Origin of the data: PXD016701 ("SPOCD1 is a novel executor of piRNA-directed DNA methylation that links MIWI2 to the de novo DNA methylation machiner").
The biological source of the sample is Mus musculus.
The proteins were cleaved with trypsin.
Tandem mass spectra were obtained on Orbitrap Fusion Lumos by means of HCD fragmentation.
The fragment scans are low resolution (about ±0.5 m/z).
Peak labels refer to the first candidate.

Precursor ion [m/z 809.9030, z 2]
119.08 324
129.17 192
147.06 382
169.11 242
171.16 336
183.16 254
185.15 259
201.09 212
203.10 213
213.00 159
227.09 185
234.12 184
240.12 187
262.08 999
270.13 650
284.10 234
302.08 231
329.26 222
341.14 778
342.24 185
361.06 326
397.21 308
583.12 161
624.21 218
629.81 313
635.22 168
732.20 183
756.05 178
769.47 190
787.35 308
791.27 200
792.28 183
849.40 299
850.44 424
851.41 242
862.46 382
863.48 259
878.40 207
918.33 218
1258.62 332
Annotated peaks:
147.06	y1
227.09	y2-NH3
234.12	a2
262.08	b2
341.14	y3
361.06	b3
624.21	b6-H2O
629.81	y12^2
635.22	y5
791.27	y7
862.46	y8
863.48	y8 iso1
1258.62	y12
What it could be:
1. TC[+57.0215]VPALDAGVYMPPK (0.99)
Mods: carbamidomethylation on C2
Calculated monoisotopic mass: 1617.7895 Da
Error: +1.2 ppm
Intensity explained: 41%
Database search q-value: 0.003
Source protein: Elongator complex protein 1 (Elp1, Q7TT37)
Location: 1306-1320
Precursor neutral mass: 1617.791 Da
Order not shown by the fragments: T1-C2, P4-D7, G9-V10, Y11-M12